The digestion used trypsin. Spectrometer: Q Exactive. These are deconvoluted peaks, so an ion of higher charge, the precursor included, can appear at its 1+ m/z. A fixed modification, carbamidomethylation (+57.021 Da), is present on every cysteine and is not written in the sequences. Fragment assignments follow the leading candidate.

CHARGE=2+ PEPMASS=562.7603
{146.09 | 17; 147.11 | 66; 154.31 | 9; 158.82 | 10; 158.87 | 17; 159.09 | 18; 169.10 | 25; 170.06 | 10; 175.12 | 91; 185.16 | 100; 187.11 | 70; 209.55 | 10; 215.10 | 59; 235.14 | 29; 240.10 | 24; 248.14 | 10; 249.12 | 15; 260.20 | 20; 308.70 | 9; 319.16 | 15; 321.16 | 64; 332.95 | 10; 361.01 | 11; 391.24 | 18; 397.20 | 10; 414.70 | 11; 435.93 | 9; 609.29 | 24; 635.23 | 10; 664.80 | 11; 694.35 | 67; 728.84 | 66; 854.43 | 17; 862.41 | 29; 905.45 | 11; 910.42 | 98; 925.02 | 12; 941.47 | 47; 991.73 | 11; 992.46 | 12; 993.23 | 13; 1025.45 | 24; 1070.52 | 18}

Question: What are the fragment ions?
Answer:
147.11 → y1
187.11 → a2
215.10 → b2
260.20 → y2
391.24 → y3
694.35 → y6
910.42 → y8
1025.45 → y9

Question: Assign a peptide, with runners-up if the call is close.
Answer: VDTDTSDMLK
ID confidence: 99%

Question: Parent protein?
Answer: Small ribosomal subunit protein eS17 (rps-17, O01692), residues 101 to 110.